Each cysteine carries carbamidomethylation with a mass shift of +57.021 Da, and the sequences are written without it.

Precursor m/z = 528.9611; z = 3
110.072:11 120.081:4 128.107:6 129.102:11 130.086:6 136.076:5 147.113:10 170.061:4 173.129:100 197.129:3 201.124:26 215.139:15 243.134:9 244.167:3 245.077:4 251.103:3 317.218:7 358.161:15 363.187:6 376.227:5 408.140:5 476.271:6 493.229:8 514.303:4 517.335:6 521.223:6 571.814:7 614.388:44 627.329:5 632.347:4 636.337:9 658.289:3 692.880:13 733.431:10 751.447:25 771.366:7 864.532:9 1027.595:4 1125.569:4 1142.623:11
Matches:
- TVLEDYIHPTVGLK, probability 99%
Modified residues: none
Molecular formula: C73H117N17O22
Mass error: +3.5 ppm
Intensity explained: 86%
Bonds covered: 10 of 13
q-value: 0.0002
Protein match: 3-oxoacyl-[acyl-carrier-protein] synthase 2 (fabF, B0MI42)
Species: Anaerostipes caccae
Precursor neutral mass: 1583.861 Da
Order not fixed by the main ion series: T1-V2, T10-V11, G12-L13
Fragment assignments: {"y1+": 147.113, "y3+": 317.218, "y5+": 517.335, "y6+": 614.388, "y7+": 751.447, "y7++": 376.227, "y8+": 864.532, "y9+": 1027.595, "y9++": 514.303, "y10+": 1142.623, "y10++": 571.814, "y11++": 636.337, "y12++": 692.880, "b2+": 201.124, "y1-H2O+": 129.102, "y1-NH3+": 130.086, "y7-H2O+": 733.431, "y11-H2O++": 627.329, "a2+": 173.129, "internal LE-CO": 215.139, "internal LE": 243.134, "internal ED": 245.077, "internal LED": 358.161, "internal EDY": 408.140, "internal LEDY": 521.223, "immonium H": 110.072, "immonium Y": 136.076}

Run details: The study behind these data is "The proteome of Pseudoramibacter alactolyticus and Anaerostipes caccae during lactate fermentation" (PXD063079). Species in the dataset: Anaerostipes caccae and Pseudoramibacter alactolyticus. Peptides were produced with trypsin as the protease. How were the spectra acquired? On Q Exactive, using HCD.